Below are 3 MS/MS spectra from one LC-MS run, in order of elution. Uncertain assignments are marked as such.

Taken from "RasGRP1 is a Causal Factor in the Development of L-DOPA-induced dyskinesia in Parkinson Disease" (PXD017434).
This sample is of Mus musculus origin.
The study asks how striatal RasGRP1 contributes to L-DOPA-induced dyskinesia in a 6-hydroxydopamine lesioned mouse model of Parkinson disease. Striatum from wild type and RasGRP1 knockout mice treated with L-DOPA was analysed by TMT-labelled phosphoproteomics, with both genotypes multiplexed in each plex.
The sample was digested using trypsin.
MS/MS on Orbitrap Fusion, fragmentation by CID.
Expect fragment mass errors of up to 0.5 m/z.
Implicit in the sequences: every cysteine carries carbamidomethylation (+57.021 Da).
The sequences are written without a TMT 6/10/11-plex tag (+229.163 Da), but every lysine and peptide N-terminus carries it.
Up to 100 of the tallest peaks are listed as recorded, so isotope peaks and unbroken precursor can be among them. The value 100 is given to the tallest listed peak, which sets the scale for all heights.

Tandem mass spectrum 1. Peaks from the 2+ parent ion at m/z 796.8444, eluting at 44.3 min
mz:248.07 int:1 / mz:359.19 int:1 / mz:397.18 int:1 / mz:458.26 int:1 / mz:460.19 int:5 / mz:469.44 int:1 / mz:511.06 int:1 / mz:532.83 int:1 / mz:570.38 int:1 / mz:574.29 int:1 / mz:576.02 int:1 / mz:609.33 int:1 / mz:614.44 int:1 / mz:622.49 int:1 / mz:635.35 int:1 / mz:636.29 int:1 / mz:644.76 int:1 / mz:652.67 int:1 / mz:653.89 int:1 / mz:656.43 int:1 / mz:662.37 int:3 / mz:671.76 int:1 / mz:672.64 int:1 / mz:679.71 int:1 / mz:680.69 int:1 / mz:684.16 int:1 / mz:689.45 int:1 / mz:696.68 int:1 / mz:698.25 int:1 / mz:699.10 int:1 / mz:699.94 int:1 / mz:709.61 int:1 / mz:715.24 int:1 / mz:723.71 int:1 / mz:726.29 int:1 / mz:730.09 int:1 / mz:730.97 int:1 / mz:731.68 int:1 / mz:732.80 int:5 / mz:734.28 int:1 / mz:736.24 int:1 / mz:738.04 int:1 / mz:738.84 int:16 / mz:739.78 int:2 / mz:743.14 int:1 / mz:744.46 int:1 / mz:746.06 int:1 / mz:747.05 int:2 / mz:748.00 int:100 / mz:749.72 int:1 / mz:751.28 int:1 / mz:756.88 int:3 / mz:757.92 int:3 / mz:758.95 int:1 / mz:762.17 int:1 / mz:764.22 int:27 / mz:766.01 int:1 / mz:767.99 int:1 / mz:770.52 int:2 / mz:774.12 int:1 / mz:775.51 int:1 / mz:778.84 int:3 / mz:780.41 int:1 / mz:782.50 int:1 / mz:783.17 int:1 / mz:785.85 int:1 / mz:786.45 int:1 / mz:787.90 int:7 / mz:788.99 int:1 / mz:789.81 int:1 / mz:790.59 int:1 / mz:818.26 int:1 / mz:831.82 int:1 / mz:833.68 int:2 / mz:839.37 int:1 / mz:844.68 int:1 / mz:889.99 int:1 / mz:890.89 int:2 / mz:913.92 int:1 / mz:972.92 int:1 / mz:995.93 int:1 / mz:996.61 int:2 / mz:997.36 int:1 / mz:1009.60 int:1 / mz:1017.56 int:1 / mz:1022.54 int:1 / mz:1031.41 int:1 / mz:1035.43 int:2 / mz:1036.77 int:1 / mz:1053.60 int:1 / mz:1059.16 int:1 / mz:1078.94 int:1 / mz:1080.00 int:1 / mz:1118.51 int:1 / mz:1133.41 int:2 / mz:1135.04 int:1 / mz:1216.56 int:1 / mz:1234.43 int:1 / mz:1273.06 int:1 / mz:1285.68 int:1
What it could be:
1) LCSSSS[Phospho]SDTSPR: 30%
2) LCS[Phospho]SSSSDTSPR: 25%
3) LCSS[Phospho]SSSDTSPR: 20%
4) LCSSS[Phospho]SSDTSPR: 10%
Annotation under the best match: 460.19 (y4), 662.37 (y6), 748.00 (p-H3PO4++), 764.22 (b5), 787.90 (p-H2O++), 1035.43 (b8-H3PO4)

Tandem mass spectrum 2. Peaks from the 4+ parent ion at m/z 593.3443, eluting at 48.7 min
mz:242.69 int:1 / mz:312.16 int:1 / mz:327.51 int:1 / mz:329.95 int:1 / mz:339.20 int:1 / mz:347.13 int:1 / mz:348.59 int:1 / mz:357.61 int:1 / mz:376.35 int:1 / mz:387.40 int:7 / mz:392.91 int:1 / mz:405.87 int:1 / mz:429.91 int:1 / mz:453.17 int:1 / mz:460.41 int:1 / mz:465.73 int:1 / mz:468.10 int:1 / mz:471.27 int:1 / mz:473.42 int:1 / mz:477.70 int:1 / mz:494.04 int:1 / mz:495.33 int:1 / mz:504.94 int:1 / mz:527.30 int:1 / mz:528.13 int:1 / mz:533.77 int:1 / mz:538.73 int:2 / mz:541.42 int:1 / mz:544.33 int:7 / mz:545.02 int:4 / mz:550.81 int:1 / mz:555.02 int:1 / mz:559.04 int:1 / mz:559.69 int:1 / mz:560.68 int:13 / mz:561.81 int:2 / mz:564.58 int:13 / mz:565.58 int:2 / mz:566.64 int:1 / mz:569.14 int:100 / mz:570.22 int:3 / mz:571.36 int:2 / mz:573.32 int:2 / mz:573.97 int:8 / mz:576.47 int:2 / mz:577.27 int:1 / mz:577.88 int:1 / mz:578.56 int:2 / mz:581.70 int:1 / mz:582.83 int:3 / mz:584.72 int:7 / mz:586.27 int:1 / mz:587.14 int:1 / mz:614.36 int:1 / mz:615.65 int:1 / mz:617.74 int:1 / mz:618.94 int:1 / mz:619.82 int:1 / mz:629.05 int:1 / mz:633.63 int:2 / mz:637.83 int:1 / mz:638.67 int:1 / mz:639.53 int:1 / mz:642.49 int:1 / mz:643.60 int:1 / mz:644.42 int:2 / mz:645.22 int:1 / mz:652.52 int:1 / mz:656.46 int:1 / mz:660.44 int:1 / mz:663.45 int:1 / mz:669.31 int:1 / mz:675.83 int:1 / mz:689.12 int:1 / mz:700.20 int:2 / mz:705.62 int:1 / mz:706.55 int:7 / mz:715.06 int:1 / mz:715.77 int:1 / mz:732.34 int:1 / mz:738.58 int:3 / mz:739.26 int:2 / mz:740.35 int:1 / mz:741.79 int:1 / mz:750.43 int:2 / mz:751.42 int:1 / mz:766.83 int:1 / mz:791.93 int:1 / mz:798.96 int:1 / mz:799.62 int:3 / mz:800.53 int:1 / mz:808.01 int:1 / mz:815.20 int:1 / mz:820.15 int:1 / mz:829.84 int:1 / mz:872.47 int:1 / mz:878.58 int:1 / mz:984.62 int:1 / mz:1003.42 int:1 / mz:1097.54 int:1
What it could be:
1) KADGVKPQT[Phospho]NSTK: 45%
2) KADGVKPQTNS[Phospho]TK: 40%
3) KADGVKPQTNST[Phospho]K: 10%
Annotation under the best match: 387.40 (b3++), 564.58 (y3), 565.58 (y3 M+1), 569.14 (p-H3PO4++++), 644.42 (b6++), 799.62 (y10++)

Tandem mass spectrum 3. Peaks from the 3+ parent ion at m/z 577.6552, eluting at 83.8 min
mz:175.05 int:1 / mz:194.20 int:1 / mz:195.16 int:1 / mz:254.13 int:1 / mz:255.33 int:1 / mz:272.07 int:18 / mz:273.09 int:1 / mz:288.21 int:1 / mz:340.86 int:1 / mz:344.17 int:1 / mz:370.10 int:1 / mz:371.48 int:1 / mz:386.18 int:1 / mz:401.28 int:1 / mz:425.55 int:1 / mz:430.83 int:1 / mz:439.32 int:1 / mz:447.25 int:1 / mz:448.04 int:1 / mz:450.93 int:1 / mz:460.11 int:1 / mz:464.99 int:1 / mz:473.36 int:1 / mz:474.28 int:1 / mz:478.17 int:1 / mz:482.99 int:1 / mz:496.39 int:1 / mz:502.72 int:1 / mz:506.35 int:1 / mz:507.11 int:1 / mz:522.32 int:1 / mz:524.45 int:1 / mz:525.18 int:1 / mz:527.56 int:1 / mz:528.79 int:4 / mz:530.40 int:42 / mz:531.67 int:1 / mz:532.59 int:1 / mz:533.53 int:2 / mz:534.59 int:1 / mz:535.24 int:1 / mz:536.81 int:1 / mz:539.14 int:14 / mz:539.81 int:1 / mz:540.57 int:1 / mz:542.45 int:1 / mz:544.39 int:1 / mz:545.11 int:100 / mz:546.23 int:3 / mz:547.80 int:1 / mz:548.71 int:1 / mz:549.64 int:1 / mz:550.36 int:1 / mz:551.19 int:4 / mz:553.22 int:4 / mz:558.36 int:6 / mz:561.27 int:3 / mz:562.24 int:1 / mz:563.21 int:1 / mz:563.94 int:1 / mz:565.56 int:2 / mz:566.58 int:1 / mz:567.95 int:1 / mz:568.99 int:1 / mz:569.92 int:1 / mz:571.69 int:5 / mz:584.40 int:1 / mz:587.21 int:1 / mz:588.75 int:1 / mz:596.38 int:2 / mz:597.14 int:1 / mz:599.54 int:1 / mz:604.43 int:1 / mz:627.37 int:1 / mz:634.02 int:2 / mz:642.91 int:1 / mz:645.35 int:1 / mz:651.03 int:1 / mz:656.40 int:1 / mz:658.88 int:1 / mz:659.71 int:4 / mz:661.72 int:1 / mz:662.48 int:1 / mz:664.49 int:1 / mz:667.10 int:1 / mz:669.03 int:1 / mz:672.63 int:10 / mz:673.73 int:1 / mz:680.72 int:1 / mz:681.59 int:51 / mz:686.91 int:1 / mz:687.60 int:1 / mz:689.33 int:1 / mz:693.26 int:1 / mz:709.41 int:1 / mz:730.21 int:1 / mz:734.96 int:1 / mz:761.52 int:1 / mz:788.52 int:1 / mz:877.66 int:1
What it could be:
1) RPPVVVNLSTS[Phospho]PR: 85%
Annotation: 272.07 (y2), 545.11 (p-H3PO4+++), 553.22 (b8++), 571.69 (p-H2O+++), 681.59 (b11-H3PO4++)